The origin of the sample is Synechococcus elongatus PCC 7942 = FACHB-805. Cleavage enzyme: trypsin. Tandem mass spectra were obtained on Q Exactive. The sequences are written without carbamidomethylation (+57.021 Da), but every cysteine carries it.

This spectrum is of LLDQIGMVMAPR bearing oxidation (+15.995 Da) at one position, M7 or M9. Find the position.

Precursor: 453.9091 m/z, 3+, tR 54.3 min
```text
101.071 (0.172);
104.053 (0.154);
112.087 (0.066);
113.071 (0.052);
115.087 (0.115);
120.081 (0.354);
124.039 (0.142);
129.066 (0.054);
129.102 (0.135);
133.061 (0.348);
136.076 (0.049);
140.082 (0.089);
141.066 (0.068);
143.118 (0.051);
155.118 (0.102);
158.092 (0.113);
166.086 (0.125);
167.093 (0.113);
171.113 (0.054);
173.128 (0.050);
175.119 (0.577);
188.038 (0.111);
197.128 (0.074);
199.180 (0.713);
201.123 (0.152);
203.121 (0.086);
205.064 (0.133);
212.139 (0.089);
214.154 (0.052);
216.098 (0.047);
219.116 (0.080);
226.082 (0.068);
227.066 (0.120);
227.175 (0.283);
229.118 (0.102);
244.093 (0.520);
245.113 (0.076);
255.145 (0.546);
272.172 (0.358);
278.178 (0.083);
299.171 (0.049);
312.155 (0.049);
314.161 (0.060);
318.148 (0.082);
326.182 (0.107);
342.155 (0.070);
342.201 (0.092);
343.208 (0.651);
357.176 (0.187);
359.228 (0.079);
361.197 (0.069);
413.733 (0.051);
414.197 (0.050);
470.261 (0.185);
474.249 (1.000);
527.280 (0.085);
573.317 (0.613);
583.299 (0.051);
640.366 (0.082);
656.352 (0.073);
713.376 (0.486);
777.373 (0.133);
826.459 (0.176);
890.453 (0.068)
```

On the basis of y4 at 474.249 and y5 at 573.317, the site that fits is M7, not M9. The answer is M7, corresponding to LLDQIGM[+15.9949]VMAPR.

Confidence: secure
Fragment ions: 474.249 (y4), 199.180 (a2), 343.208 (y3), 573.317 (y5), 175.119 (y1), 255.145 (y2-NH3), 244.093 (internal DQ), 713.376 (y7-CH4SO), 272.172 (y2), 227.175 (b2), 357.176 (internal LDQ), 470.261 (b4), 826.459 (y8-CH4SO), 101.071 (imm(Q)), 104.053 (imm(M)), 201.123 (internal LD-CO), 777.373 (y7), 205.064 (internal GM[+15.9949]), 158.092 (y1-NH3), 326.182 (y3-NH3), 229.118 (internal LD), 342.201 (b3), 640.366 (b6), 318.148 (internal IGM[+15.9949]), 656.352 (y6-CH4SO), 890.453 (y8), 112.087 (imm(R-NH3)), 171.113 (internal IG), 143.118 (internal IG-CO), 414.197 (internal DQIG), 299.171 (internal QIG), 216.098 (internal DQ-CO)